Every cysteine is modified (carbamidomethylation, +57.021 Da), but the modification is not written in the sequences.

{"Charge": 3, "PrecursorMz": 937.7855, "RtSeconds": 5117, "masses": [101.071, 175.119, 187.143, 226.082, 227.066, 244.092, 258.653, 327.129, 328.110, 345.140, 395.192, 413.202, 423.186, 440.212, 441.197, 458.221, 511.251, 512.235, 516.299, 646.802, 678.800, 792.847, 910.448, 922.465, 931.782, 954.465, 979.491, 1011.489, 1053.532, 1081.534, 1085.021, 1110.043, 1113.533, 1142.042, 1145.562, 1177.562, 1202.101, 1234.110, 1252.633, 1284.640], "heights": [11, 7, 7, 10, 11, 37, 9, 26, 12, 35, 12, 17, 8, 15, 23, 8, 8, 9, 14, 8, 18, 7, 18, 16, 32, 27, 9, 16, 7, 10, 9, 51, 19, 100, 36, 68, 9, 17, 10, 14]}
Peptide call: QDTLAGGFNPLLLDSM[Oxidation]YEQADANRR [very strong, 99%]
Modifications: oxidation on M16; Elemental formula: C119H187N35O42S; Bond coverage: 11 of 24; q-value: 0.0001; Observed mass: 2810.335 Da
Explained peaks: 175.119 = y1 | 516.299 = y4 | 258.653 = y4^2 | 678.800 = y11^2 | 954.465 = y16^2 | 1011.489 = y17^2 | 1085.021 = y18^2 | 1113.533 = y19^2 | 1142.042 = y20^2 | 1177.562 = y21^2 | 1234.110 = y22^2 | 244.092 = b2 | 345.140 = b3 | 458.221 = b4 | 646.802 = y11-CH4SO^2 | 922.465 = y16-CH4SO^2 | 979.491 = y17-CH4SO^2 | 1081.534 = y19-CH4SO^2 | 1110.043 = y20-CH4SO^2 | 1145.562 = y21-CH4SO^2 | 1202.101 = y22-CH4SO^2 | 226.082 = b2-H2O | 227.066 = b2-NH3 | 327.129 = b3-H2O | 328.110 = b3-NH3 | 440.212 = b4-H2O | 441.197 = b4-NH3 | 511.251 = b5-H2O | 512.235 = b5-NH3 | 101.071 = a1 | 931.782 = precursor-H2O^3

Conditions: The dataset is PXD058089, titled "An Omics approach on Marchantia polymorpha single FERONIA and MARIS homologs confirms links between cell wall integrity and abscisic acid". Organism: Marchantia polymorpha. Conditions of this sample: run type: fraction series; material: thallus with rhizoids; pooled conditions: Tak-1, Tak-2, Mpfer-1, Mpmri-1; extract: strong cation exchange fractionation; fraction: SCX fraction 7. The digestion used trypsin. Spectra were acquired by HCD fragmentation; the instrument was Q Exactive Plus.